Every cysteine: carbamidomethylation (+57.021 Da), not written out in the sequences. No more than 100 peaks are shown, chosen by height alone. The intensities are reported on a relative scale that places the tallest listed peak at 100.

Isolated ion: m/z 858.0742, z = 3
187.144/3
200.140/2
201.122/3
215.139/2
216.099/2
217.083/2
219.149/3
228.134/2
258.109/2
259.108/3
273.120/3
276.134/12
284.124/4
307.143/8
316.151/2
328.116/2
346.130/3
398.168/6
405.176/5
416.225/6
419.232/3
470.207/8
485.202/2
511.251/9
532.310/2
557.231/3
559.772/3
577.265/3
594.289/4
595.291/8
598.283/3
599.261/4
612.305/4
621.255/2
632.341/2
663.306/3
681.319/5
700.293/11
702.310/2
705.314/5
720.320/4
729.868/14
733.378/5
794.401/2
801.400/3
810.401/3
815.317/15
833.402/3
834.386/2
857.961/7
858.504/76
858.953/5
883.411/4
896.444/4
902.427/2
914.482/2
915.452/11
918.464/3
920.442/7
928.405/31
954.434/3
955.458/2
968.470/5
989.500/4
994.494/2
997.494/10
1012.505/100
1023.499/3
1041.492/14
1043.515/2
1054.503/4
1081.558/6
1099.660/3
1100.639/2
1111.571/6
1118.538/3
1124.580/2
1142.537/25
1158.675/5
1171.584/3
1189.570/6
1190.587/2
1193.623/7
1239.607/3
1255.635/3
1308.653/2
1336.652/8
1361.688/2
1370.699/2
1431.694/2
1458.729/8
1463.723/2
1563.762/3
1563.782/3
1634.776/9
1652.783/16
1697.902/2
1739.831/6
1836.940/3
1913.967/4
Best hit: FQESEVLSPGENLTILDTEYCK
Match probability: 0.99
Modified residues: only the fixed ones
Precursor mass error: -1.7 ppm
Share of listed intensity explained: 31%
Bond coverage: 14 of 21
Residues whose order the peaks leave open: F1-Q2, S4-E5, P9-N12, T18-E19, C21-K22
Fragment matches: 307.143 y2, 470.207 y3, 700.293 y5, 815.317 y6, 928.405 y7, 1041.492 y8, 1142.537 y9, 1255.635 y10, 1652.783 y14, 1739.831 y15, 276.134 b2, 405.176 b3, 621.255 b5, 720.320 b6, 833.402 b7, 920.442 b8, 1634.776 y14-H2O, 259.108 b2-NH3, 702.310 b6-H2O, 902.427 b8-H2O, 284.124 internal-PGE, 316.151 internal-SEV, 398.168 internal-PGEN, 511.251 internal-PGENL

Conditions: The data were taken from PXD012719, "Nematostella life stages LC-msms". The sample derives from Nematostella vectensis. The digesting enzyme was trypsin. Mass spectrometer used: Q Exactive. Fragment m/z values are singly charged equivalents where a charge could be assigned, and as recorded otherwise.